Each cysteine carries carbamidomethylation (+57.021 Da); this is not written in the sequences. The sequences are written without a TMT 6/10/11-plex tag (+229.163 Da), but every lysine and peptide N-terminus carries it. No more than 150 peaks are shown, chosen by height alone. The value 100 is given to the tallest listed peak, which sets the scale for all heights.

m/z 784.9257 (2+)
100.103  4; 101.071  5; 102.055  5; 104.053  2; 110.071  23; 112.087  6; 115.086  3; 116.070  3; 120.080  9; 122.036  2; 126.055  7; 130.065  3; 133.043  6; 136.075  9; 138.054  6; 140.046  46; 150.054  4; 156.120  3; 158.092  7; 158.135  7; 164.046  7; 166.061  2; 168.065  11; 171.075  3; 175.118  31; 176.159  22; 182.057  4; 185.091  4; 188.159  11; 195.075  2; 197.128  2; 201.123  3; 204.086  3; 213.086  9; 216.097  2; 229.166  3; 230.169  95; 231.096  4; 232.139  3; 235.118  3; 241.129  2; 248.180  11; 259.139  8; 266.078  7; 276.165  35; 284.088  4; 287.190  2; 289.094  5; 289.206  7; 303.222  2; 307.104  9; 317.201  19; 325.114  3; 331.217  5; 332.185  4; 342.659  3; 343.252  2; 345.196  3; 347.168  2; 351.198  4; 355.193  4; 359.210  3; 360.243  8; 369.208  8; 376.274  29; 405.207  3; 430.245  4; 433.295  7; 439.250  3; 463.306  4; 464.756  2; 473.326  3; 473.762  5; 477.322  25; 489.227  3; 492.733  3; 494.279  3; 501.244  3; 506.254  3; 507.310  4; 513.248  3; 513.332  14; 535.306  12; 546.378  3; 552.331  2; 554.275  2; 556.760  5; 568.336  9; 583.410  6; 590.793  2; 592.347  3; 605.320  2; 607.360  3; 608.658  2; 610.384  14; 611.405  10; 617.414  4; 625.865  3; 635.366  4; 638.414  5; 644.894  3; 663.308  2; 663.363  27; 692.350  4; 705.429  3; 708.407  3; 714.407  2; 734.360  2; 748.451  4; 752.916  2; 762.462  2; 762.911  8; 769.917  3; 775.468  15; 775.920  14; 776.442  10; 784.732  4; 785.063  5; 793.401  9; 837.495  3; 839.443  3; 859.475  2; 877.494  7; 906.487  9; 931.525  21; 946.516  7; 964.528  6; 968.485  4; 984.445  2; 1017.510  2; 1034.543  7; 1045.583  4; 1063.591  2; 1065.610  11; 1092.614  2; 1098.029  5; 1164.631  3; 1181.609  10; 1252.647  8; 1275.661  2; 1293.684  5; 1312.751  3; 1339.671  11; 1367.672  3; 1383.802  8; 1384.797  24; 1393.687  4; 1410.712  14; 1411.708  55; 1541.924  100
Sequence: SAFQITSVTETR (very high, 99%)
Molecular formula: C65[13C]4H114N17[15N]O23; Theoretical neutral mass: 1567.8409 Da; Precursor error: -2.6 ppm; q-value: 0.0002; From protein: Uncharacterized protein (NEMVEDRAFT_v1g244685, A7SEF8); Species: Nematostella vectensis; Order not fixed by the main ion series: none
Ions assigned: 230.169 tag ion, 276.165 y2, 175.118 y1, 663.363 b4, 317.201 b1, 775.920 prec-H2O^2, 535.306 b3, 1181.609 y10, 776.442 b5, 120.080 imm(F), 793.401 y7, 906.487 y8, 360.243 a2, 259.139 y2-NH3, 1252.647 y11, 877.494 b6, 158.092 y1-NH3, 946.516 b7-H2O, 1034.543 y9, 289.206 a1, 964.528 b7, 112.087 imm(R-NH3), 1293.684 b10, 102.055 imm(E), 101.071 imm(Q), 635.366 a4, 1045.583 b8-H2O, 692.350 y6, 507.310 a3, 748.451 a5, 489.227 y4-NH3, 1164.631 b9, 506.254 y4, 405.207 y3, 1017.510 y9-NH3, 1063.591 b8, 1275.661 b10-H2O, 347.168 int(AFQ), 605.320 y5

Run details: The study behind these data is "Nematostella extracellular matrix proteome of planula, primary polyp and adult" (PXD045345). Source species: Nematostella vectensis. Conditions of this sample: material: decellularized mesoglea (extracellular matrix). Protein digestion was performed with trypsin. The mass spectrometer was Q Exactive.